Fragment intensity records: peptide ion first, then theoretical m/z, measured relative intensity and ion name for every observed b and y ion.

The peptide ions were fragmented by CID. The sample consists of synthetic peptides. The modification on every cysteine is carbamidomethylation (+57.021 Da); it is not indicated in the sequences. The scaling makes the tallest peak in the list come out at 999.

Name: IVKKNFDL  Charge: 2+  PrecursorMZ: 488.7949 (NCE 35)
213.160	160	b2
247.129	40	y2
341.255	20	b3
365.734	30	b6²⁺
382.719	360	y6²⁺
394.197	10	y3
423.248	719	b7²⁺
432.253	999	y7²⁺
469.350	30	b4
508.240	10	y4
583.393	20	b5
636.335	190	y5
730.461	60	b6
764.430	819	y6
845.488	40	b7
863.499	110	y7

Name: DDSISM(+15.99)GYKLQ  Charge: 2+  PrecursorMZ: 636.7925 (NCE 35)
231.061	40	b2
260.160	210	y2
318.093	110	b3
388.255	559	y3
421.707	70	y7²⁺
431.177	90	b4
478.250	60	y8²⁺
507.216	40	b9²⁺
518.209	70	b5
521.766	240	y9²⁺
551.319	90	y4
563.758	100	b10²⁺
579.279	40	y10²⁺
608.340	410	y5
665.245	70	b6
722.266	40	b7
755.376	240	y6
842.408	999	y7
885.329	450	b8
955.492	60	y8
1013.424	290	b9
1042.524	30	y9
1126.509	549	b10

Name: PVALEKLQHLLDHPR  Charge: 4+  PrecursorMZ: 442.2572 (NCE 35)
197.128	70	b2
205.119	30	y3²⁺
268.166	20	b3
272.172	50	y2
375.716	40	y6²⁺
376.881	40	y9³⁺
381.250	10	b4
409.231	90	y3
414.924	20	b11³⁺
419.579	30	y10³⁺
453.266	50	b12³⁺
462.593	10	y11³⁺
498.952	30	b13³⁺
500.288	60	y12³⁺
508.798	50	b9²⁺
510.292	20	b5
524.258	999	y4
556.990	190	y14³⁺
564.817	70	y9²⁺
628.865	20	y10²⁺
637.342	80	y5
638.387	40	b6
679.396	40	b12²⁺
693.386	40	y11²⁺
749.928	20	y12²⁺
750.426	40	y6
751.471	10	b7

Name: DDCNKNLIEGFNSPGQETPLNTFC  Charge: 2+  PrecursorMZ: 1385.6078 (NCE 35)
541.208	30	y4
633.230	30	b5
747.273	50	b6
751.344	440	y6
802.854	20	b14²⁺
852.392	180	y7
860.357	130	b7
973.441	350	b8
981.435	40	y8
1058.966	10	b19²⁺
1102.483	330	b9
1109.493	30	y9
1133.544	30	y20²⁺
1159.505	70	b10
1166.515	30	y10
1172.529	70	b21²⁺
1190.566	30	y21²⁺
1223.053	30	b22²⁺
1263.567	999	y11
1270.581	120	y22²⁺
1296.587	150	b23²⁺
1306.573	310	b11
1328.094	20	y23²⁺
1350.599	390	y12
1420.616	260	b12
1464.642	280	y13
1507.648	460	b13
1604.701	20	b14
1611.711	50	y14
1661.722	20	b15
1668.732	340	y15
1789.781	60	b16
1797.775	300	y16
1910.859	80	y17
1918.824	110	b17

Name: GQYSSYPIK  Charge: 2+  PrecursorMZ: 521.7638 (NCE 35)
186.087	270	b2
304.176	30	y5²⁺
349.151	180	b3
357.250	170	y3
429.224	20	y7²⁺
436.183	50	b4
607.345	100	y5
686.278	90	b6
694.377	400	y6
857.440	999	y7
896.415	80	b8

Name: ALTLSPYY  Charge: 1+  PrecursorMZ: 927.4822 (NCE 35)
345.145	90	y2
399.260	10	b4
442.197	999	y3
486.292	180	b5
529.229	320	y4
583.345	30	b6
642.313	50	y5
743.361	80	y6
746.408	150	b7

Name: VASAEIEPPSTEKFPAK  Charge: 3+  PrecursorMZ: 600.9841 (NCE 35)
258.145	20	b3
329.182	10	b4
458.225	40	b5
551.301	230	y10²⁺
571.309	50	b6
615.822	160	y11²⁺
672.364	380	y12²⁺
700.351	40	b7
736.885	370	y13²⁺
772.404	150	y14²⁺
815.920	999	y15²⁺
851.438	120	y16²⁺
1101.594	10	y10

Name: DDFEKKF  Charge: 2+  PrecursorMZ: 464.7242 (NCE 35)
166.086	169	y1
231.061	144	b2
294.181	120	y2
349.697	169	y5²⁺
378.130	84	b3
382.185	24	b6²⁺
407.211	999	y6²⁺
422.276	193	y3
507.172	96	b4
551.319	84	y4
635.267	24	b5
698.387	96	y5
763.362	60	b6

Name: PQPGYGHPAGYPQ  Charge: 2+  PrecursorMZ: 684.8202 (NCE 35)
226.119	170	b2
244.129	170	y2
407.193	20	y3
543.256	30	b5
563.259	20	b11²⁺
572.265	340	y11²⁺
600.278	20	b6
611.786	100	b12²⁺
632.304	200	y6
636.294	20	y12²⁺
737.337	190	b7
769.363	10	y7
826.384	50	y8
905.426	50	b9
962.448	20	b10
989.448	20	y9
1046.469	10	y10
1125.511	300	b11
1143.522	999	y11

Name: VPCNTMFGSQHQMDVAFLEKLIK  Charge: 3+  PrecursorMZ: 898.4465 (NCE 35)
357.159	55	b3
372.255	83	y6²⁺
373.281	83	y3
471.202	55	b4
481.308	28	y8²⁺
501.376	111	y4
530.842	28	y9²⁺
572.250	55	b5
588.355	55	y10²⁺
630.419	194	y5
694.298	361	b12²⁺
703.290	83	b6
717.905	83	y12²⁺
743.503	139	y6
759.818	166	b13²⁺
786.434	361	y13²⁺
817.331	610	b14²⁺
850.359	194	b7
866.866	999	b15²⁺
890.571	277	y7
902.384	55	b16²⁺
922.490	472	y16²⁺
961.608	388	y8
975.918	55	b17²⁺
994.412	55	b9
996.025	277	y17²⁺
1032.460	83	b18²⁺
1060.677	277	y9
1061.545	610	y18²⁺
1096.982	139	b19²⁺
1112.069	194	y19²⁺
1122.471	55	b10
1161.029	222	b20²⁺
1169.090	472	y20²⁺
1175.703	222	y10
1217.571	250	b21²⁺
1249.105	638	y21²⁺
1259.530	111	b11
1274.113	361	b22²⁺
1297.632	111	y22²⁺
1306.744	194	y11
1434.802	83	y12

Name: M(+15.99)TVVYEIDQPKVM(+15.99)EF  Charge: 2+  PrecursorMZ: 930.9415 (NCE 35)
295.129	10	y2
348.159	90	b3
442.164	70	y3
447.227	100	b4
447.723	20	y7²⁺
541.233	30	y4
610.291	40	b5
669.328	40	y5
707.832	10	y11²⁺
739.333	90	b6
766.380	999	y6
783.881	110	b13²⁺
806.900	20	y13²⁺
848.402	260	b14²⁺
852.417	170	b7
857.424	20	y14²⁺
894.439	240	y7
967.444	210	b8
1009.466	380	y8
1095.503	460	b9
1122.550	240	y9
1192.555	20	b10
1251.593	220	y10
1320.650	70	b11
1414.656	300	y11
1419.719	160	b12
1513.724	150	y12
1566.754	60	b13
1612.793	20	y13

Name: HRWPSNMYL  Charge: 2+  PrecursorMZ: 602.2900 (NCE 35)
294.167	110	b2
295.165	100	y2
389.691	70	b6²⁺
426.206	30	y3
480.247	60	b3
536.743	999	b8²⁺
540.249	20	y4
577.299	10	b4
724.333	70	y6
778.374	50	b6
909.415	140	b7
910.413	190	y7
1066.514	30	y8
1072.478	10	b8

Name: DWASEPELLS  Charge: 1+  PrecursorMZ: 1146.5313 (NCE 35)
558.313	310	y5
589.225	20	b5
687.356	20	y6
774.388	40	y7
815.321	30	b7
845.425	30	y8
928.405	300	b8
1031.504	20	y9
1041.489	999	b9